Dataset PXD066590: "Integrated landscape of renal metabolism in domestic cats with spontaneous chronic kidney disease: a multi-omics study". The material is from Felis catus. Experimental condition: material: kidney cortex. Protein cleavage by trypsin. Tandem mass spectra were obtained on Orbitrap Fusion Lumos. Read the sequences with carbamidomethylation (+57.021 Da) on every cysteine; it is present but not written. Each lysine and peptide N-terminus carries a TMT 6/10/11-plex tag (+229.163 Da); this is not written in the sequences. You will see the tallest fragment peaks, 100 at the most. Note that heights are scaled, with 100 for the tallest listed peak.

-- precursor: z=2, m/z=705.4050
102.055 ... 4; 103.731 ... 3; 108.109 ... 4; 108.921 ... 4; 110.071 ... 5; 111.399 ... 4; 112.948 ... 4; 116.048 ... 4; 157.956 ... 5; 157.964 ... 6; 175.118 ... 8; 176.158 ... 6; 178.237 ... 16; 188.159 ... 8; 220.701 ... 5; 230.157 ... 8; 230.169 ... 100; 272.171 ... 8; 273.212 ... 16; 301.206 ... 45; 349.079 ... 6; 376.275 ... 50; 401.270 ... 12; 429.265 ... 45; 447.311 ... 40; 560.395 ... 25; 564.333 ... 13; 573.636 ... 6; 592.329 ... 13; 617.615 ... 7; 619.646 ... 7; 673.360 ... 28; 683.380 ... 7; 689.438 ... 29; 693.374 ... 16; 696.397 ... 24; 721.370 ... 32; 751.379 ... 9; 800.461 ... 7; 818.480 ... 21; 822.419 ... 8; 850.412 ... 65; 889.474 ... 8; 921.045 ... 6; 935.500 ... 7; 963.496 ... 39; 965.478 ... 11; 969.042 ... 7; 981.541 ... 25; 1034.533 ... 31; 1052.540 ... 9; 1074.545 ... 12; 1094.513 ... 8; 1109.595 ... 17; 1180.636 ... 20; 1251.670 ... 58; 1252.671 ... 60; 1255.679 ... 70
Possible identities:
- AQYEELAK (near certain)
Mods: only the fixed ones
Formula: C58[13C]8H106N12[15N]2O19
Theoretical neutral mass: 1408.7968 Da
Error: -0.9 ppm
Annotated peaks:
102.055 → immonium E
230.169 → cleaved tag
273.212 → a1
301.206 → b1
376.275 → y1
401.270 → a2
429.265 → b2
447.311 → y2
560.395 → y3
564.333 → a3
592.329 → b3
689.438 → y4
693.374 → a4
696.397 → prec-H2O^2
721.370 → b4
818.480 → y5
822.419 → a5
850.412 → b5
935.500 → a6
963.496 → b6
981.541 → y6
1034.533 → b7
1109.595 → y7